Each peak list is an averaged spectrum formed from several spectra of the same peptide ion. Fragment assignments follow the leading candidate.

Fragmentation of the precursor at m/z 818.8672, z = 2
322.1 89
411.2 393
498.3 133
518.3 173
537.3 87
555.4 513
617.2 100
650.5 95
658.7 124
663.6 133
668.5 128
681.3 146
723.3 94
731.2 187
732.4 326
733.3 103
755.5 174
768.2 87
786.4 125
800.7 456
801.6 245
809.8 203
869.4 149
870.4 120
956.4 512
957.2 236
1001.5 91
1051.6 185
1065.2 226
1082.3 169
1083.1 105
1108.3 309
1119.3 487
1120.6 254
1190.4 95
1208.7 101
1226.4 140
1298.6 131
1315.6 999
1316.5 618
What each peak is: 411.2: y4, 498.3: y5 +S, 555.4: y6 +G, 668.5: y7 +I, 755.5: y8 +S, 869.4: y9 +N, 956.4: y10 +S, 1119.3: y11 +Y, 1315.6: y13 +PV, 658.7: y13^2+, 322.1: b3 +SSM[Oxidation], 518.3: b5 +PV, 681.3: b6 +Y, 768.2: b7 +S, 1082.3: b10 +NSI, 1226.4: b12 +GS, 537.3: y6-H2O, 1298.6: y13-NH3, 809.8: p-H2O^2+, 1316.5: y13 isotope
Best candidate: SSM[Oxidation]PVYSNSIGSPSAH
Confidence: 99%
Chemical formula: C68H105N19O26S | Calculated mass: 1635.7199 Da | Bonds covered: 9 of 15 | From protein: Uncharacterized alpha-1,2-galactosyltransferase C8D2.17 (pi048, O13640) | Residues: 31-46 | Organism: Schizosaccharomyces pombe

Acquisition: Biological source: Schizosaccharomyces pombe. Note that fragmentation was by CID. Fragment tolerance: 0.5 m/z.